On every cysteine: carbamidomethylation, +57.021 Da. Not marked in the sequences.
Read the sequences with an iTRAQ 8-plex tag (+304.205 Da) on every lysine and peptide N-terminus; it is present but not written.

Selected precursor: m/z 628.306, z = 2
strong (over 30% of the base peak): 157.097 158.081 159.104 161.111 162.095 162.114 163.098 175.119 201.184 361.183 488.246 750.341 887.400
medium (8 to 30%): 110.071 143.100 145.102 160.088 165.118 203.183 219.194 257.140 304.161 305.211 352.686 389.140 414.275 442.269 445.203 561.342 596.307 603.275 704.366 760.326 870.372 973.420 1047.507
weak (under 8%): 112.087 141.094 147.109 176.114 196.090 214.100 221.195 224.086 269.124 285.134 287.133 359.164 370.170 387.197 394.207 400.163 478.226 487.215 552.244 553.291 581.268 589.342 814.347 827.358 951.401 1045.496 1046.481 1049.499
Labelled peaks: y1+ 175.119 | y2+ 304.161 | y4+ 552.244 | y6+ 814.347 | b1+ 442.269 | b2+ 589.342 | b3+ 704.366 | y2-NH3+ 287.133 | y3-CH4SO+ 387.197 | y4-CH4SO+ 488.246 | y5-CH4SO+ 603.275 | y6-CH4SO+ 750.341 | b4-H2O++ 394.207 | a1+ 414.275 | a2+ 561.342 | precursor-CH4SO++ 596.307 | imm H 110.071 | imm R-NH3 112.087 | cleaved tag 305.211
Candidate: HFDTM(+15.99)Q(+0.98)R
Conf.: fair

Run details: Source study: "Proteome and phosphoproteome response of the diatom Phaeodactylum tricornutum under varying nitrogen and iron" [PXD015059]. organism=Phaeodactylum tricornutum. Recorded for this sample: material: cells. The peptides come from proteins digested with trypsin. Which instrument? LTQ Orbitrap Velos.